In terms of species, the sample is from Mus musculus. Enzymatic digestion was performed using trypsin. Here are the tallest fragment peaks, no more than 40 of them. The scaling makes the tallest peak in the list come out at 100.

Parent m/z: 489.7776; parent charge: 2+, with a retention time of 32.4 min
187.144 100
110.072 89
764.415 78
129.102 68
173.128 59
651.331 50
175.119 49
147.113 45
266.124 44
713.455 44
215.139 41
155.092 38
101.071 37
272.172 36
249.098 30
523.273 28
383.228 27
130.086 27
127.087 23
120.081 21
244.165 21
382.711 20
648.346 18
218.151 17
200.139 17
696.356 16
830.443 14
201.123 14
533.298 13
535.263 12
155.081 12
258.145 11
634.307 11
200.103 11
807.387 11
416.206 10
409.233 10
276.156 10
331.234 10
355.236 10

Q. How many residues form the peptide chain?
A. A total of 8 residues.

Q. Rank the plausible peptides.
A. TLLQNHPR
Estimated probability: 99%
Next best: none found

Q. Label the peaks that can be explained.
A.
mz,ion
101.071,imm. Q
110.072,imm. H
175.119,y1
187.144,a2
215.139,b2
272.172,y2
355.236,LLQ internal
382.711,y6++
409.233,y3
523.273,y4
634.307,y5-NH3
651.331,y5
764.415,y6
Probable co-eluting peptide: HQPTAIIAK, 2+, precursor 489.79. Ions: y1 147.113, y2 218.151, b2 266.124, y3 331.234, b5 535.263, b6 648.346, y7 713.455